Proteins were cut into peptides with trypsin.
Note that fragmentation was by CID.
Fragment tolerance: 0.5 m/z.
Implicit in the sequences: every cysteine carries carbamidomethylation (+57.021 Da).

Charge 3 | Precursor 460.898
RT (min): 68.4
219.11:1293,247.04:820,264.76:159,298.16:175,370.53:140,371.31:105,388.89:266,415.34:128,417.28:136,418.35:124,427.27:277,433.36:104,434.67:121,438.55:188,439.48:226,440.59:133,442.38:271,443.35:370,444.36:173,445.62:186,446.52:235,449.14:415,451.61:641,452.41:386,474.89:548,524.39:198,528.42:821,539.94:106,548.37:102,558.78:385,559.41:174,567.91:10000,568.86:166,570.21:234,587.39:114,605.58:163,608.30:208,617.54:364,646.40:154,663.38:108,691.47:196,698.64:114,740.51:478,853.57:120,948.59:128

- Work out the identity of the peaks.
  388.89 = y6(2+) | 446.52 = y7(2+) +D | 474.89 = y8(2+) +G | 567.91 = y10(2+) +SV | 617.54 = y11(2+) +V | 247.04 = b2 +FV | 558.78 = y10-H2O(2+) | 608.30 = y11-H2O(2+) | 219.11 = a2

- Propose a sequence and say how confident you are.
  1. FVSVGDLDTYHK (0.99)

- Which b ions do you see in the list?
  b2.

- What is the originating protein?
  1-deoxy-D-xylulose 5-phosphate reductoisomerase (dxr, O31753), residues 53 to 64.